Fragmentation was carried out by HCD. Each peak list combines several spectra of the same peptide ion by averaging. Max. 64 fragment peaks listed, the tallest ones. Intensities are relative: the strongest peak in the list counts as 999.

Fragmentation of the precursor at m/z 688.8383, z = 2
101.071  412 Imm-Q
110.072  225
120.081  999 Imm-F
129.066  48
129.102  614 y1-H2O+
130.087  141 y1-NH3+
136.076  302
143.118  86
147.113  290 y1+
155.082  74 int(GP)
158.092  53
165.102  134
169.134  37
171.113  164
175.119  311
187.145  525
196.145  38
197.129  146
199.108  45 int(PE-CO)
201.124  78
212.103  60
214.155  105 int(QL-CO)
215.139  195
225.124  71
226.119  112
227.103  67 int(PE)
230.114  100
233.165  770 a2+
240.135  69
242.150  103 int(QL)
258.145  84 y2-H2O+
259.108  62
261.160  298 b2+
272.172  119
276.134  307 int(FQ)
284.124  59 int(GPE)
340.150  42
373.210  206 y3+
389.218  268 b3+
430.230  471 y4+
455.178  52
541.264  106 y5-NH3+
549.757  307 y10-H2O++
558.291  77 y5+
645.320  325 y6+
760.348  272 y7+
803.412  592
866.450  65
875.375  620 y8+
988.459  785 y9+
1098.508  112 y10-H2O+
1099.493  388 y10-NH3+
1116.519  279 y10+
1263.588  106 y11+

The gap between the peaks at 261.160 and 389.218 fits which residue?
The residue mass of glutamine (Q) is 128.059, which matches the gap of 128.058.

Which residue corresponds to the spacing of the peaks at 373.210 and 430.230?
It works out to 57.020, which fits glycine (G) (residue mass 57.021).

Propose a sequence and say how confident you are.
IFQLDDSQGPEK
Probability correct: 99%